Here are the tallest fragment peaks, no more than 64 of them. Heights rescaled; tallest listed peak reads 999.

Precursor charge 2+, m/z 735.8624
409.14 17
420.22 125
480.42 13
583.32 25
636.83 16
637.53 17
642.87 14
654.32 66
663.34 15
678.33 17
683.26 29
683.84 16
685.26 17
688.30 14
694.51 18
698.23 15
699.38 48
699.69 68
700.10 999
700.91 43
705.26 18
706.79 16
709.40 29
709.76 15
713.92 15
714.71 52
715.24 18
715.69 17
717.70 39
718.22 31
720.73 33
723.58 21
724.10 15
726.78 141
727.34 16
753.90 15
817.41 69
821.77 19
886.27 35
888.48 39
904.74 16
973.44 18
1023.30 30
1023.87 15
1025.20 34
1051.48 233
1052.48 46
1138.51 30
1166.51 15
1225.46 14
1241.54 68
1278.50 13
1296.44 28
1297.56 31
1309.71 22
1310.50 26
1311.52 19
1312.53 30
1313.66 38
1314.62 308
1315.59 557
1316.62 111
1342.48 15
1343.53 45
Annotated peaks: 420.22 is b1; 583.32 is b2; 726.78 is precursor-H2O 2+; 888.48 is y8; 1051.48 is y9; 1052.48 is y9 M+1; 1138.51 is b7
Peptide call: [+304.2071]-DYAYSSFSAR
Chance of being right: 99%
Mods: a TMTpro tag on the N-terminus
Formula: C60[13C]7H96N14[15N]2O21
Theoretical neutral mass: 1469.7111 Da
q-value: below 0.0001
Protein: Integrin-like protein (KY5_7577, A0A291QMC9)
Protein positions: 45-54
Organism: Streptomyces formicae
Order taken from the database: A3-F7, S8-R10

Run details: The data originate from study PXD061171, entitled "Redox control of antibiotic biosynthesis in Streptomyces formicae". This one is from Streptomyces formicae. Experimental condition: material: whole-cell biomass; medium: SFM agar; time: 5 days growth. Protease used: trypsin. MS/MS on Orbitrap Eclipse, fragmentation by CID. Low-resolution MS/MS; allow 0.5 m/z on fragment masses.